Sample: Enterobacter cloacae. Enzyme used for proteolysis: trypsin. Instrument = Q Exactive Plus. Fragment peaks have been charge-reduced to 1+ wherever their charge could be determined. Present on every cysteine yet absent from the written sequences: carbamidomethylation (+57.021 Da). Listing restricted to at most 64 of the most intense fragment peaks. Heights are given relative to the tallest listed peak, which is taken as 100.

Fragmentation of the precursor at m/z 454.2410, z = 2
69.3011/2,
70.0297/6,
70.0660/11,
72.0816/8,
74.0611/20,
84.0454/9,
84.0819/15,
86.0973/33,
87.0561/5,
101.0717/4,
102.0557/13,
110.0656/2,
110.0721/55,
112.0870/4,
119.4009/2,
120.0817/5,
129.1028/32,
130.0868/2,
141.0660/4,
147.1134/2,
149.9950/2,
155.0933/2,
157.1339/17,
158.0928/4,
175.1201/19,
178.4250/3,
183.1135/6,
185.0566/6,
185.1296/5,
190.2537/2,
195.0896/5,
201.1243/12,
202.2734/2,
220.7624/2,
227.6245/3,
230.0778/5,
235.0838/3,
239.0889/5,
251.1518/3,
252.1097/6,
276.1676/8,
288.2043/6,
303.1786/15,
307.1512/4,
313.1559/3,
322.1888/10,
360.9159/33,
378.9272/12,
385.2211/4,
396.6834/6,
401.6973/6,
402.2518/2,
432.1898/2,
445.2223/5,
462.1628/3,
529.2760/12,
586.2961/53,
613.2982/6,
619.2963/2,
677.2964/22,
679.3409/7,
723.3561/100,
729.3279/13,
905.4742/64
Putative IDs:
1) AIHGPEQR (0.95)
PTMs: none
Mass error: +0.3 ppm
Matched intensity: 50%
Backbone bonds with an ion: 5 of 7
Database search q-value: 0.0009
Observed mass: 906.467 Da
Explained peaks:
Imm-P: 70.0660
Imm-E-H2O: 84.0454
Imm-L/I: 86.0973
Imm-Q: 101.0717
Imm-E: 102.0557
Imm-H: 110.0721
Imm-R-NH3: 112.0870
a2: 157.1339
y1-NH3: 158.0928
y1: 175.1201
b2: 185.1296
int. HG: 195.0896
int. IH: 251.1518
y2: 303.1786
b3: 322.1888
y4: 529.2760
y5: 586.2961
y6: 723.3561